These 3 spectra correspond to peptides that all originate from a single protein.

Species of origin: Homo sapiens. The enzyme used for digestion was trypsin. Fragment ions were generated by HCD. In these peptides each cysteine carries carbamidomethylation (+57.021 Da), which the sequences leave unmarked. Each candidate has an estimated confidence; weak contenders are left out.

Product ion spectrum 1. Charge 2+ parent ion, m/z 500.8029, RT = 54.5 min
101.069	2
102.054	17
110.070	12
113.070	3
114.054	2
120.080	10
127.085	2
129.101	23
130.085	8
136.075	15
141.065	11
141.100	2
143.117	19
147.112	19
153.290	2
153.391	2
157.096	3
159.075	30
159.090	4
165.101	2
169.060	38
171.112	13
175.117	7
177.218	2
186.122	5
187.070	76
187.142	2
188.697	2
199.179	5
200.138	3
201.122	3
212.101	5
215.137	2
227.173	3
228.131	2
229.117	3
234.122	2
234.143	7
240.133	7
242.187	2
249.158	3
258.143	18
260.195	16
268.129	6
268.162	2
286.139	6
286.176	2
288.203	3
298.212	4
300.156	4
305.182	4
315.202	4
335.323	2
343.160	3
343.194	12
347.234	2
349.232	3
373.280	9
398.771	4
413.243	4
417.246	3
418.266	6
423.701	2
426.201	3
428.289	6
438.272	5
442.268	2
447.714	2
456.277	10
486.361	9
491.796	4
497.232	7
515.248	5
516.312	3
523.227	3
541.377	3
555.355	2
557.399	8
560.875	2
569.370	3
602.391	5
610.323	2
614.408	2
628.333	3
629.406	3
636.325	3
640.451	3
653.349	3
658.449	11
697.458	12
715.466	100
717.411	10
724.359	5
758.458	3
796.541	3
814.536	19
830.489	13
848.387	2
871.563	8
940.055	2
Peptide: (+42.01)-SGVGTALLLK
Match probability: 99%
Peak identities: 102.054 is a1; 129.101 is y1-H2O; 130.085 is y1-NH3; 147.112 is y1; 157.096 is internal-GV; 159.075 is a2; 169.060 is b2-H2O; 187.070 is b2; 199.179 is internal-LL-CO; 227.173 is internal-LL; 242.187 is y2-H2O; 258.143 is a3; 260.195 is y2; 268.129 is b3-H2O; 286.139 is b3; 286.176 is internal-TAL; 298.212 is internal-ALL; 343.160 is b4; 343.194 is internal-GTAL; 349.232 is y7-H2O 2+; 373.280 is y3; 398.771 is y8-H2O 2+; 426.201 is b5-H2O; 486.361 is y4; 491.796 is precursor-H2O 2+; 497.232 is b6-H2O; 515.248 is b6; 557.399 is y5; 610.323 is b7-H2O; 628.333 is b7; 658.449 is y6; 697.458 is y7-H2O; 715.466 is y7; 796.541 is y8-H2O; 814.536 is y8; 871.563 is y9

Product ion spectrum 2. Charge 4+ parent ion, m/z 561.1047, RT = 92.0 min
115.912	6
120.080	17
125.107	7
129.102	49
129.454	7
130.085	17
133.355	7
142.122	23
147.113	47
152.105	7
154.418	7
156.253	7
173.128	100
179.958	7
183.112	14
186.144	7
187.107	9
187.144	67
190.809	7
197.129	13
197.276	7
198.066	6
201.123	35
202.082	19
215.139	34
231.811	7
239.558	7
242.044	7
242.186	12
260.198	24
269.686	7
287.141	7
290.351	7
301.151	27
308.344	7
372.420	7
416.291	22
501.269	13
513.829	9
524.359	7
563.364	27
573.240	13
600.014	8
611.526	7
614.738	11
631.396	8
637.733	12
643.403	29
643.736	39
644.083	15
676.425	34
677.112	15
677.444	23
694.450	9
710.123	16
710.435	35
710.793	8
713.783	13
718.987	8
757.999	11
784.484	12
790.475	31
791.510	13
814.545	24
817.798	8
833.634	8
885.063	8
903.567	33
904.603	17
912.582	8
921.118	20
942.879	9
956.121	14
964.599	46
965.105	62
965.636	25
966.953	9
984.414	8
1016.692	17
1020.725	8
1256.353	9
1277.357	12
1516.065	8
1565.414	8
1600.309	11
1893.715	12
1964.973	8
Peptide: LTVSNVLKEIKILNIFGVIK
Match probability: 99%
Peak identities: 120.080 is imm F; 129.102 is y1-H2O; 130.085 is y1-NH3; 147.113 is y1; 187.144 is a2; 197.129 is b2-H2O; 215.139 is b2; 242.186 is y2-H2O; 260.198 is y2; 301.151 is internal-VSN; 416.291 is y4; 563.364 is y5; 643.403 is y17 3+; 643.736 is y17 3+ M+1; 676.425 is y18 3+; 757.999 is y13 2+; 790.475 is y7; 814.545 is y14 2+; 903.567 is y8; 912.582 is y16-NH3 2+; 964.599 is y17 2+; 965.105 is y17 2+ M+1

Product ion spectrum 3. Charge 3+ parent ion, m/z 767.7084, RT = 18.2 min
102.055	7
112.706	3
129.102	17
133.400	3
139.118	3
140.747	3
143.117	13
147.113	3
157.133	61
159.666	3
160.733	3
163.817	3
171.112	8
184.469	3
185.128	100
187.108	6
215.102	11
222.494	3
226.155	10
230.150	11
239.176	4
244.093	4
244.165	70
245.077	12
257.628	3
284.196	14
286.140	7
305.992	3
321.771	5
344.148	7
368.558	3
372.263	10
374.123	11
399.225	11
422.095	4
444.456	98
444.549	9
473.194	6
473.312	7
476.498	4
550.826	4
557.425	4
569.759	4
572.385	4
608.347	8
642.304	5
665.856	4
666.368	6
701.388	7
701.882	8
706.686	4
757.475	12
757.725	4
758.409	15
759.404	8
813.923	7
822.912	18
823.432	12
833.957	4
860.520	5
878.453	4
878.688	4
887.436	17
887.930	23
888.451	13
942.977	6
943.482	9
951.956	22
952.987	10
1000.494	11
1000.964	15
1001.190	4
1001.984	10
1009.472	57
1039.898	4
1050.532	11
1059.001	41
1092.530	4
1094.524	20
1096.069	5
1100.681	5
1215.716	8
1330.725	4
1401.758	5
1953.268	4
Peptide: LAVDEEENADN(+0.98)NTKANVTKPK
Match probability: 85%
Other possibilities: LAVDEEENADNNTKAN(+0.98)VTKPK - 10%; LAVDEEENADNN(+0.98)TKANVTKPK - 5%
Too few site-determining ions to place the modification firmly.
Peak identities (top candidate): 102.055 is imm E; 129.102 is y1-H2O; 143.117 is internal-AV-CO; 147.113 is y1; 157.133 is a2; 171.112 is internal-AV; 185.128 is b2; 187.108 is internal-VD-CO; 215.102 is internal-VD; 226.155 is y2-H2O; 230.150 is internal-TK; 244.093 is internal-EN; 244.165 is y2; 245.077 is internal-DE; 284.196 is b3; 286.140 is internal-AVD; 344.148 is internal-VDE; 372.263 is y3; 374.123 is internal-DEE; 399.225 is b4; 473.312 is y4; 550.826 is y10 2+; 572.385 is y5; 608.347 is y11 2+; 665.856 is y12 2+; 813.923 is y15-H2O 2+; 822.912 is y15 2+; 887.436 is y16 2+; 887.930 is y16 2+ M+1; 951.956 is y17 2+; 1000.964 is y18-NH3 2+; 1009.472 is y18 2+; 1059.001 is y19 2+; 1094.524 is y20 2+; 1401.758 is y13

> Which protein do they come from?
Transferrin receptor protein 1 (TFRC, P02786).

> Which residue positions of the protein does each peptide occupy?
LAVDEEENADNNTKANVTKPK (40-60), LTVSNVLKEIKILNIFGVIK (375-394), SGVGTALLLK (419-428).

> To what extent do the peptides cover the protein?
They account for 51 of the protein's 760 residues (7%).